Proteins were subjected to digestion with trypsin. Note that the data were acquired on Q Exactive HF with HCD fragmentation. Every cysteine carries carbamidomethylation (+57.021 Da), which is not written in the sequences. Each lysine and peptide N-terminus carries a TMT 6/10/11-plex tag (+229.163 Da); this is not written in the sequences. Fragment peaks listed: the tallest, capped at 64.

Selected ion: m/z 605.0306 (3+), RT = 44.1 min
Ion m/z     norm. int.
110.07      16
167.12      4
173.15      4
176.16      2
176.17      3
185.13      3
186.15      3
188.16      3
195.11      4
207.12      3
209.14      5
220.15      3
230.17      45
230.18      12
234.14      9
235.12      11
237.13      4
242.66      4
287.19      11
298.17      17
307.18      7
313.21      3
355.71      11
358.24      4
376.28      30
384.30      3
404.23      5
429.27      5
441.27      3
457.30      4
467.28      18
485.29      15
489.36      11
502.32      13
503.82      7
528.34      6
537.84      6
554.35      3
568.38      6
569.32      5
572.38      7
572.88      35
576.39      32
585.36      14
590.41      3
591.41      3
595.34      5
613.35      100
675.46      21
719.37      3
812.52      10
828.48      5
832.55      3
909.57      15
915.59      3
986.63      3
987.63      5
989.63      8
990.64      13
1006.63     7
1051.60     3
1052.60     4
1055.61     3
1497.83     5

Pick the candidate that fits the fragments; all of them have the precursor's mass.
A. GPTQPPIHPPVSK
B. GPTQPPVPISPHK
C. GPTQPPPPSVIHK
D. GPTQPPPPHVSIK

Option: D; peptide: GPTQPPPPHVSIK.

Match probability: 0.99
Fragment ions: 376.28 y1 | 489.36 y2 | 576.39 y3 | 675.46 y4 | 812.52 y5 | 909.57 y6 | 1006.63 y7 | 503.82 y7++ | 287.19 b1 | 485.29 b3 | 613.35 b4 | 467.28 b3-H2O | 595.34 b4-H2O | 457.30 a3 | 585.36 a4 | 167.12 int. PP-CO | 195.11 int. PP | 207.12 int. PH-CO | 209.14 int. HV-CO | 235.12 int. PH | 237.13 int. HV | 110.07 immonium H | 230.17 whole tag